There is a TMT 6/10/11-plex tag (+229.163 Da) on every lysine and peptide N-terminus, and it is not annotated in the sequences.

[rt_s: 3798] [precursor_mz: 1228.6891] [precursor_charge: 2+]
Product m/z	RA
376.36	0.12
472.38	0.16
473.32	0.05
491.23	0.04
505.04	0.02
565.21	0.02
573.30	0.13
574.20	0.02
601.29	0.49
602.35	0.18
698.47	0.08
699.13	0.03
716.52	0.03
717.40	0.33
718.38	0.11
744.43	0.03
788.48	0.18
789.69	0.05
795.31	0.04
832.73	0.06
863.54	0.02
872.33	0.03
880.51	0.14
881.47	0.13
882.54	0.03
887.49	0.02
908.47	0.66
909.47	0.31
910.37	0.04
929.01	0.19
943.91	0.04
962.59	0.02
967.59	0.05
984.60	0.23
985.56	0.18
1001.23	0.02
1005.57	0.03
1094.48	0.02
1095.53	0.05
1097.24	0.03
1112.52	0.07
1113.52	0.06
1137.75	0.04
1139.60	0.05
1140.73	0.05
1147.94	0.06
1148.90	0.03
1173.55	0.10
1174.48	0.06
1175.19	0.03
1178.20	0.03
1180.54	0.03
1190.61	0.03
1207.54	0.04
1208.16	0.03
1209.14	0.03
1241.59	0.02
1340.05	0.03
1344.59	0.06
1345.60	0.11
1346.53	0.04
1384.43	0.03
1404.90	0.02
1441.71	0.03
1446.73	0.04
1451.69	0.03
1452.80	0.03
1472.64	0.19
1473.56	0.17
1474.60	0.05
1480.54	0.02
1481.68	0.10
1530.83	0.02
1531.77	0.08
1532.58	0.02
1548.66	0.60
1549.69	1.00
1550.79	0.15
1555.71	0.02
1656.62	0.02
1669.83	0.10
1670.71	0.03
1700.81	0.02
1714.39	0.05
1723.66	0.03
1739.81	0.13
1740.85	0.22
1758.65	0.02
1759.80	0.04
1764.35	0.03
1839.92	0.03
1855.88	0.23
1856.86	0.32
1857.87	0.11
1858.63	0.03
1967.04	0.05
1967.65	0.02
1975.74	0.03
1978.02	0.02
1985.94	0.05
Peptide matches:
1. IEEPPIPPLEQPVAPEDK | firm
PTMs: only the fixed ones; Molecular formula: C107[13C]8H184N22[15N]2O34; Monoisotopic mass: 2455.3616 Da; Share of listed intensity explained: 63%; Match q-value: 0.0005; Order taken from the database: I1-E2, P8-L9, P15-E16
Ions assigned: 376.36 (y1+); 472.38 (b2+); 491.23 (y2+); 573.30 (a3+); 601.29 (b3+); 602.35 (b3+ iso1); 698.47 (b4+); 717.40 (y4+); 718.38 (y4+ iso1); 788.48 (y5+); 795.31 (b5+); 880.51 (a6+); 887.49 (y6+); 908.47 (b6+); 909.47 (b6+ iso1); 929.01 (y15++); 967.59 (y7-NH3+); 984.60 (y7+); 985.56 (y7+ iso1); 1005.57 (b7+); 1094.48 (y8-H2O+); 1095.53 (y8-NH3+); 1112.52 (y8+); 1113.52 (y8+ iso1); 1241.59 (y9+); 1344.59 (b10+); 1451.69 (y11+); 1452.80 (y11+ iso1); 1472.64 (b11+); 1473.56 (b11+ iso1); 1530.83 (y12-H2O+); 1531.77 (y12-NH3+); 1532.58 (y12-NH3+ iso1); 1548.66 (y12+); 1739.81 (b14+); 1740.85 (y14-H2O+); 1855.88 (y15+); 1856.86 (y15+ iso1); 1967.04 (y16-H2O+)

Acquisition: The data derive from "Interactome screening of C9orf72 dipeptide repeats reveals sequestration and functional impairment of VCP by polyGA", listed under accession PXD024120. The analysed material came from Homo sapiens. Conditions of this sample: strain: HEK293T; material: cells; extract: streptavidin pull-down of biotinylated proteins; mixed conditions: BioID2 alone, BioID2-polyGP, -polyGA, -polyPA, -polyGR, -polyPR, pools. Proteolysis was carried out with trypsin. Mass spectrometer Orbitrap Fusion Lumos, fragmentation CID. Fragments were measured at unit resolution, so match them within 0.5 m/z.